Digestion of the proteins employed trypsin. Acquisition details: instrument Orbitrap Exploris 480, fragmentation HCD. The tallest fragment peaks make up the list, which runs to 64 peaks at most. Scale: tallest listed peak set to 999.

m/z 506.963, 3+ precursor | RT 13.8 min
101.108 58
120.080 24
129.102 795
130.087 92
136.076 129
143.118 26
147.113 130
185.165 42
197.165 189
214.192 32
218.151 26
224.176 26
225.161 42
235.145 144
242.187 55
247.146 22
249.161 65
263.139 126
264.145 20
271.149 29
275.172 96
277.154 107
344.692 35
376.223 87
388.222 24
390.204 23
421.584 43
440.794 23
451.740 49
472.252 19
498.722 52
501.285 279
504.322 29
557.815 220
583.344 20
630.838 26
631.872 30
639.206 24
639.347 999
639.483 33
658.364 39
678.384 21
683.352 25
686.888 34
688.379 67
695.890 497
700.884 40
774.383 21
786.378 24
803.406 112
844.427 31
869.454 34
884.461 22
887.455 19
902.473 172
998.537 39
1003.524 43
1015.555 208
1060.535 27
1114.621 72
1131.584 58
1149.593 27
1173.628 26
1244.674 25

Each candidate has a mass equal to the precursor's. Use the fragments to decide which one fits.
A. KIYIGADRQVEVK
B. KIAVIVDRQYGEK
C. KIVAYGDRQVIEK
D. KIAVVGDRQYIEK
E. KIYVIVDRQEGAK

It's E: KIYVIVDRQEGAK. Ion types: b and y; matched: 7 for A, 5 for B, 5 for C, 5 for D and 16 for E.

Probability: 0.99
Fragment annotation:
  101.108 a1
  129.102 y1-H2O
  130.087 y1-NH3
  136.076 immonium Y
  147.113 y1
  214.192 a2
  218.151 y2
  224.176 b2-H2O
  225.161 b2-NH3
  235.145 YV-CO internal
  242.187 b2
  249.161 IY-CO internal
  263.139 YV internal
  275.172 y3
  277.154 IY internal
  344.692 y6(2+)
  376.223 IYV internal
  388.222 b3-NH3
  451.740 y8(2+)
  501.285 p-NH3(3+)
  504.322 b4
  557.815 y10(2+)
  630.838 y11-NH3(2+)
  639.347 y11(2+)
  686.888 b12(2+)
  688.379 y6
  695.890 y12(2+)
  786.378 y7-NH3
  803.406 y7
  884.461 y8-H2O
  902.473 y8
  998.537 y9-NH3
  1015.555 y9
  1114.621 y10